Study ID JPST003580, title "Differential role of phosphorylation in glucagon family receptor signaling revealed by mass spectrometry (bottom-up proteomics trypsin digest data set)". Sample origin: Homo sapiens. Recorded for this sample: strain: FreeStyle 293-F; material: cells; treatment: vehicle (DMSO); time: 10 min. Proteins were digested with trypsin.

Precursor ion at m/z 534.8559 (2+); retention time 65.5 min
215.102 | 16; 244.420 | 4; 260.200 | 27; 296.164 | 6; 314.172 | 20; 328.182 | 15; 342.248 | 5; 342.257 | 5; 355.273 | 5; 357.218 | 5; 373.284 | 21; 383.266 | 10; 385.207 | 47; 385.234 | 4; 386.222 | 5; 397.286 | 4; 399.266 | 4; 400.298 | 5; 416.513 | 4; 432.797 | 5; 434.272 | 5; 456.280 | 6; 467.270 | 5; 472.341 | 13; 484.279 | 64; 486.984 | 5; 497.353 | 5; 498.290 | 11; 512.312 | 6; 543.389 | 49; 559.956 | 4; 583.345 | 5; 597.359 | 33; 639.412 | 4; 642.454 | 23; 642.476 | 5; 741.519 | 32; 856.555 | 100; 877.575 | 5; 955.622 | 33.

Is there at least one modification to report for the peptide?
No modification to report.

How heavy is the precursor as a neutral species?
(m/z − 1.00728) × 2 = 1067.697 Da.

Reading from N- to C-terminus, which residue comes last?
That is lysine (K).

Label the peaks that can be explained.
mz,ion
260.200,y2
373.284,y3
472.341,y4
543.389,y5
642.454,y6
741.519,y7
856.555,y8
955.622,y9
328.182,b3
597.359,b6
355.273,y3-H2O
215.102,int VD
314.172,int VDV
383.266,int VAVI
385.207,int DVVA

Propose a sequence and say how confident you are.
LVDVVAVILK [near certain]

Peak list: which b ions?
b3 and b6.